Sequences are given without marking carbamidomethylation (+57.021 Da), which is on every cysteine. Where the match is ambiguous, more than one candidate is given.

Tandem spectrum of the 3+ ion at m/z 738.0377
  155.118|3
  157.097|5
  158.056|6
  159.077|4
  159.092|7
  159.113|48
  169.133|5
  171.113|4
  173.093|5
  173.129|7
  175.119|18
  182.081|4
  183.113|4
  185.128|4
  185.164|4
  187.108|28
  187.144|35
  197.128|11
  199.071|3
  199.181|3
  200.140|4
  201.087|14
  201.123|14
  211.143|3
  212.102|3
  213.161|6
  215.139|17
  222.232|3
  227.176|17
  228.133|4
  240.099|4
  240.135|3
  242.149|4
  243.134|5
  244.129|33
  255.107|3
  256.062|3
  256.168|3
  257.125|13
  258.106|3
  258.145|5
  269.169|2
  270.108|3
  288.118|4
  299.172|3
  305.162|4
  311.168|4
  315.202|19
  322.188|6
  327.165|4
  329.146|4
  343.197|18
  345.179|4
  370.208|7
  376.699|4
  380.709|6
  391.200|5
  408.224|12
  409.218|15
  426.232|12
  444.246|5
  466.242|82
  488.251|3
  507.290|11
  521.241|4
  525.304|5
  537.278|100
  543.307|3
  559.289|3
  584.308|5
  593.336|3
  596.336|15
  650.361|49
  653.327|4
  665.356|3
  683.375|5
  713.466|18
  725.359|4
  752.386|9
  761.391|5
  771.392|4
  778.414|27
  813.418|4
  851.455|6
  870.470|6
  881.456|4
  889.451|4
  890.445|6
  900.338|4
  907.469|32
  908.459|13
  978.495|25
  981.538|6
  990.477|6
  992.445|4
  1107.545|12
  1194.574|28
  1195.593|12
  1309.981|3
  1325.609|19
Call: SVGVTVASSVMSEAEQLAGSFR (prob. 99%)
Mods: none | Calculated monoisotopic mass: 2211.0841 Da | Matched intensity: 68% | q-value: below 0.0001 | Source protein: Uncharacterized protein (NEMVEDRAFT_v1g235305, A7SDG1) | Location: 485-506 | Taxon: Nematostella vectensis
What each peak is: 175.12 y1 | 322.19 y2 | 409.22 y3 | 466.24 y4 | 537.28 y5 | 650.36 y6 | 778.41 y7 | 907.47 y8 | 978.50 y9 | 1107.55 y10 | 1194.57 y11 | 1325.61 y12 | 187.11 b2 | 244.13 b3 | 343.20 b4 | 444.25 b5 | 543.31 b6 | 305.16 y2-NH3 | 761.39 y7-NH3 | 380.71 y7-H2O²⁺ | 889.45 y8-H2O | 890.45 y8-NH3 | 426.23 b5-H2O | 525.30 b6-H2O | 596.34 b7-H2O | 683.38 b8-H2O | 159.11 a2 | 315.20 a4 | 157.10 int VG | 159.08 int AS | 171.11 int VA | 173.09 int EA-CO | 173.13 int VT-CO | 183.11 int VT-H2O | 185.13 int LA | 201.09 int EA | 201.12 int VT | 240.14 int GVT-H2O | 242.15 int QL | 256.17 int VGV | 258.15 int GVT | 270.11 int SEA-H2O | 288.12 int SEA | 329.15 int AEQ | 345.18 int VASS | 370.21 int QLAG

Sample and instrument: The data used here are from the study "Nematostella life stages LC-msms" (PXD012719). Biological source: Nematostella vectensis. Eggs dejellied with cysteine; lysis in 8 M urea/ammonium bicarbonate, DTT/iodoacetamide, trypsin digestion, C18 StageTip desalting; nanoUHPLC 180-min gradient on 50 cm PepMap C18, Q Exactive Plus, data-dependent top-15 HCD. Proteins were cut into peptides with trypsin. Peptides were fragmented with HCD.